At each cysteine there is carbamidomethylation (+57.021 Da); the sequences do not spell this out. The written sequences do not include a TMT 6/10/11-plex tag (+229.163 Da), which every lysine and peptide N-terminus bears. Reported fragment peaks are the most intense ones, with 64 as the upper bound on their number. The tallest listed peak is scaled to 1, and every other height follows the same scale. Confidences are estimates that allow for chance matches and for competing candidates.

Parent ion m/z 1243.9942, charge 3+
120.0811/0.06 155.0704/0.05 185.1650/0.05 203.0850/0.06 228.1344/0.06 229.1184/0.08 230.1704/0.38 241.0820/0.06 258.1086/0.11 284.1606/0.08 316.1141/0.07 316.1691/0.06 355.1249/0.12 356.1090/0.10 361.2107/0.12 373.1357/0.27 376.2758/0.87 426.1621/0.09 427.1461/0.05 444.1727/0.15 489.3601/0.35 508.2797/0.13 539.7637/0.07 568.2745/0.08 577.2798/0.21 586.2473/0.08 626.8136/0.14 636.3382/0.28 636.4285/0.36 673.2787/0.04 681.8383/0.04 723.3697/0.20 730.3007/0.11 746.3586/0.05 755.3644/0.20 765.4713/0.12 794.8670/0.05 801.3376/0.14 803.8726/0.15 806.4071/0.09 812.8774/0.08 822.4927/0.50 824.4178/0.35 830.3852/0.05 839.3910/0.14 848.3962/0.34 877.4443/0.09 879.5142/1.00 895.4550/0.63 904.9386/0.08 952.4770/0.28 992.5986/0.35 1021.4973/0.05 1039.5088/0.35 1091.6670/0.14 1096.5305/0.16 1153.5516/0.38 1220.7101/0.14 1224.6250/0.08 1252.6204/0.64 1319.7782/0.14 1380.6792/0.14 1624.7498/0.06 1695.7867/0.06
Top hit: MFQSTAGSGGVQEDALMAVSTLVEVLGGEFLK (prob. 99%)
Modifications: only the fixed ones
Precursor mass error: +5.3 ppm
Cleavages seen: 24 of 31
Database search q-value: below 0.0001
Organism: Homo sapiens
Residues the ladder does not order: E13-D14, L16-L22
Labelled peaks:
120.0811 → immonium F
203.0850 → internal-MA
228.1344 → internal-VQ
229.1184 → internal-VE
230.1704 → cleaved tag
258.1086 → internal-QE
316.1141 → internal-EDA
316.1691 → internal-ALM
355.1249 → internal-QED-H2O
361.2107 → b1
373.1357 → internal-QED
376.2758 → y1
444.1727 → internal-QEDA
489.3601 → y2
508.2797 → b2
636.3382 → b3
636.4285 → y3
723.3697 → b4
765.4713 → y4
806.4071 → b5-H2O
822.4927 → y5
824.4178 → b5
877.4443 → b6-H2O
879.5142 → y6
895.4550 → b6
952.4770 → b7
992.5986 → y7
1021.4973 → b8-H2O
1039.5088 → b8
1091.6670 → y8
1096.5305 → b9
1153.5516 → b10
1220.7101 → y9
1224.6250 → a11
1252.6204 → b11
1319.7782 → y10
1380.6792 → b12
1624.7498 → b14
1695.7867 → b15

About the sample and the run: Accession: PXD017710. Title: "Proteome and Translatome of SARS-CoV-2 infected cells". Sample from Homo sapiens. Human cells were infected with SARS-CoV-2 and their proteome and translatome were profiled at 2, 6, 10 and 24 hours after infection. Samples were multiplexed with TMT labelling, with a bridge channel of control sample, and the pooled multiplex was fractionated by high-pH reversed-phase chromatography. Digestion of the proteins employed trypsin. Instrument: Q Exactive HF; fragmentation: HCD.